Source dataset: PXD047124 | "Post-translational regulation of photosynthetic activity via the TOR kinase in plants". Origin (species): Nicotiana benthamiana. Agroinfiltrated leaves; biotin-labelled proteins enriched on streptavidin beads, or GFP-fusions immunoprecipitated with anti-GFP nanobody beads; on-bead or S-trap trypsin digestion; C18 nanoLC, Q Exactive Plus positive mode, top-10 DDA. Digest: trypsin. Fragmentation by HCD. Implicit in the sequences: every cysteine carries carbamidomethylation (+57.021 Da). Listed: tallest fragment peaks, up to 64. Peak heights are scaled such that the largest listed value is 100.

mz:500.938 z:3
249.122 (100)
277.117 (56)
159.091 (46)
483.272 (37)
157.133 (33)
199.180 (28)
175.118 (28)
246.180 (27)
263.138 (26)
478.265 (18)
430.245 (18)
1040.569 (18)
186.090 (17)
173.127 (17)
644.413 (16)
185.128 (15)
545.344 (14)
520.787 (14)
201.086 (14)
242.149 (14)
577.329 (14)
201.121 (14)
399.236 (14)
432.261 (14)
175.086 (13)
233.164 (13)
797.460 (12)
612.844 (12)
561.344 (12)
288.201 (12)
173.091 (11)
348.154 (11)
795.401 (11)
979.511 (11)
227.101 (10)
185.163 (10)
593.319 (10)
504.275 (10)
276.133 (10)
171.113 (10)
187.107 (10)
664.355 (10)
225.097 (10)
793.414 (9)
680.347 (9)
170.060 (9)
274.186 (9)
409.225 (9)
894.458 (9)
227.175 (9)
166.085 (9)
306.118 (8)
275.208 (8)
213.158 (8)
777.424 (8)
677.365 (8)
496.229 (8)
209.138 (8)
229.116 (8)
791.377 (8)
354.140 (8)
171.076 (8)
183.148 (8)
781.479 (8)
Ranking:
1) FEALGWH[+15.9949]VIWVK: fair, 70%
2) FEALGW[+15.9949]HVIWVK: speculative, 20%
Annotation, taking the likeliest candidate: 159.09 -> imm. W, 242.15 -> internal-ALG, 246.18 -> y2, 249.12 -> a2, 277.12 -> b2, 348.15 -> b3, 399.24 -> y6^2+, 432.26 -> y3, 496.23 -> internal-GWH[+15.9949]V, 520.79 -> y8^2+, 545.34 -> y4, 577.33 -> y9^2+, 612.84 -> y10^2+, 644.41 -> y5, 677.37 -> y11^2+, 797.46 -> y6, 1040.57 -> y8